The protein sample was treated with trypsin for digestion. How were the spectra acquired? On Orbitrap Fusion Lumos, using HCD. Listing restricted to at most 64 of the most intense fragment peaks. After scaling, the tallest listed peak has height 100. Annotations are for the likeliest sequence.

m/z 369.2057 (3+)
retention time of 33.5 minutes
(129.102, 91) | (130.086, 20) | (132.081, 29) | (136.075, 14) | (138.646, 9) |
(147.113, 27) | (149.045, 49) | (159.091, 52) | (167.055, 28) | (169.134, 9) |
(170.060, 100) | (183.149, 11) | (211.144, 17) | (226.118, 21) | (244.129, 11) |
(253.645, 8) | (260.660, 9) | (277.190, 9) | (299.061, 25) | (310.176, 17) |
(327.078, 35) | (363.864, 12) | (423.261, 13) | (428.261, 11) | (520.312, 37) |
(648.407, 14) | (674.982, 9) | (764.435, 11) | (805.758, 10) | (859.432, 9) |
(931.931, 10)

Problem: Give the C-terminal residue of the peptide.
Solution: Lysine, written K.

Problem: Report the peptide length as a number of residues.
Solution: Residues: 9.

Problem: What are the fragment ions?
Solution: 147.113 y1 +K | 310.176 y2 +Y | 423.261 y3 +L | 520.312 y4 +P | 260.660 y4^2 | 648.407 y5 +K | 129.102 y1-H2O | 130.086 y1-NH3 | 136.075 Y immonium | 159.091 W immonium

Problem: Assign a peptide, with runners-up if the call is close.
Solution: WGVDKPLYK - 0.99